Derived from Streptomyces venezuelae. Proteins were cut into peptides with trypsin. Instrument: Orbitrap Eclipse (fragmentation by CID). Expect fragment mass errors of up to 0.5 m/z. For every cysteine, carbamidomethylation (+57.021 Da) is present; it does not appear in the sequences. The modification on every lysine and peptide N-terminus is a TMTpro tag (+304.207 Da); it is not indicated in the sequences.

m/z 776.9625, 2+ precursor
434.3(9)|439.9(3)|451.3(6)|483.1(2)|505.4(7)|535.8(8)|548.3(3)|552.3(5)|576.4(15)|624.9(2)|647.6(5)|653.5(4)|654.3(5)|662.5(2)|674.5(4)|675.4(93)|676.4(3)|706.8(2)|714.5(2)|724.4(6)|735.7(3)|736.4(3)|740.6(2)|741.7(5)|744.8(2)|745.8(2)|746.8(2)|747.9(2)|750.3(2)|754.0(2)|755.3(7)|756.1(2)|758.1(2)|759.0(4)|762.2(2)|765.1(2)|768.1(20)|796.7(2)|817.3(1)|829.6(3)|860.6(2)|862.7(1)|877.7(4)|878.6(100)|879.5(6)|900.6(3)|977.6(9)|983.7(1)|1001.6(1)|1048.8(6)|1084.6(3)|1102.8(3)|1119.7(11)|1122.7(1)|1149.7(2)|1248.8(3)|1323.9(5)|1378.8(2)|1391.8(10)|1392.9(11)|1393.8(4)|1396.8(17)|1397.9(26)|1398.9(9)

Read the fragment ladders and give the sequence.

Charge 2+ and m/z 776.9625 put the neutral mass of the precursor at 1551.910 Da.

y ions read from the C-terminal end; the starting point is water plus a proton (19.018):
y1 451.3: +432.3 = K(+304.21)
y2 552.3: +101.0 = T
y3 653.5: +101.2 = T
y4 724.4: +70.9 = A
y6 878.6: +154.2 = tentatively G + P, order unknown
y7 977.6: +99.0 = V
y8 1048.8: +71.2 = A
y9 1119.7: +70.9 = A
Mass difference, last y ion to MH+: 433.2 = E with the terminal +304.21

Reading the b ions from the N-terminus, with a proton (1.007) as the start:
b1 434.3: +433.3 = E with the terminal +304.21
b2 505.4: +71.1 = A
b3 576.4: +71.0 = A
b4 675.4: +99.0 = V
b6 829.6: +154.2 = tentatively G + P, order unknown
b7 900.6: +71.0 = A
b8 1001.6: +101.0 = T
Going from the last b ion to the whole peptide (MH+ minus water): 533.3 = tentatively K(+304.21) + T, order unknown

Combined: EAAV<154.2>ATTK. These steps give only the mass of each gap.

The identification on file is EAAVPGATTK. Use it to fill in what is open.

PG accounts for the 154.2 gap (calc. 154.074).
The peptide's calculated mass is 1551.912 Da.

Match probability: 0.99
Peak labels: 434.3 b1; 439.9 y6^2; 451.3 y1; 505.4 b2; 548.3 a3; 552.3 y2; 576.4 b3; 647.6 a4; 653.5 y3; 675.4 b4; 676.4 b4+i; 724.4 y4; 768.1 parent-18^2; 829.6 b6; 878.6 y6; 879.5 y6+i; 900.6 b7; 977.6 y7; 1001.6 b8; 1048.8 y8; 1084.6 b9-18; 1119.7 y9